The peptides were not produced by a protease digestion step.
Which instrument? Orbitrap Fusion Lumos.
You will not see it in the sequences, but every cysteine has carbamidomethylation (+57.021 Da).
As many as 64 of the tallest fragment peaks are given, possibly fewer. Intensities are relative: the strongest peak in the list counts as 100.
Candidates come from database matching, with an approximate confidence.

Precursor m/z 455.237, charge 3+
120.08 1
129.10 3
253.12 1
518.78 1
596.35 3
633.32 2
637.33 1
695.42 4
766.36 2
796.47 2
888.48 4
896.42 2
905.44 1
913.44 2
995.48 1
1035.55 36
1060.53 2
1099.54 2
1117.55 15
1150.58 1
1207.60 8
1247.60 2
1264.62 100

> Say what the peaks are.
1264.62 y11, 1035.55 y8, 1207.60 y10, 129.10 a2, 1247.60 y11-NH3, 766.36 y6, 637.33 y5, 905.44 y7-NH3, 995.48 b9-NH3, 253.12 y2, 1150.58 y9, 120.08 imm F

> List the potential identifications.
VGGDLREERVSF (prob. 0.99)

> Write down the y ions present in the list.
y2, y5, y6, y8, y9, y10 and y11.

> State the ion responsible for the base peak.
The peak at m/z 1264.62 is y11: the last 11 residues (GGDLREERVSF), charge 1+.